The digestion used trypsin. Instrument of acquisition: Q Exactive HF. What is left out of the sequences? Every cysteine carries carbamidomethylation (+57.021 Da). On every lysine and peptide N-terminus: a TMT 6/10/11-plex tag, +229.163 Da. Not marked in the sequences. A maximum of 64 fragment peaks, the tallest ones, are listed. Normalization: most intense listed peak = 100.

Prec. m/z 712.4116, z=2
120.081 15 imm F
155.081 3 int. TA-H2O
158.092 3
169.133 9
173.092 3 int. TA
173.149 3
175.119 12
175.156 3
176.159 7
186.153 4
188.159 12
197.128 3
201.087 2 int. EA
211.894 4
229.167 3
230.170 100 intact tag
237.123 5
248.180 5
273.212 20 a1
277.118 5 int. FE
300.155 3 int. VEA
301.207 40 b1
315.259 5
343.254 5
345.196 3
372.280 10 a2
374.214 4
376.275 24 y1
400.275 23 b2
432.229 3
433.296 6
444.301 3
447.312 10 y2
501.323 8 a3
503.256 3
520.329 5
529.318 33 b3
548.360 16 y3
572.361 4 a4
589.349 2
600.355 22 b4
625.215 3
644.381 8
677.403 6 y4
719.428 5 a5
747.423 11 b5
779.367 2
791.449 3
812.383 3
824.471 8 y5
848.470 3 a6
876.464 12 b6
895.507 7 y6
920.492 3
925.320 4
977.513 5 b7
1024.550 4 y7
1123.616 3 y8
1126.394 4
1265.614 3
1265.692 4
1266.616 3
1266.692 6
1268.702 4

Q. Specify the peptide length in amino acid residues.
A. 9 residues.

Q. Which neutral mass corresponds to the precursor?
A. Result 1422.809 Da; calc: (m/z − 1.00728) × 2.

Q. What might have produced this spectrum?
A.
* AVEAFETAK - confident, 99%
Looks chimeric with: LTAEFEEAQR, 2+, precursor 711.87. Ions: 175.119 y1, 374.214 y3, 444.301 b2, 503.256 y4, 644.381 b4, 779.367 y6, 791.449 b5, 920.492 b6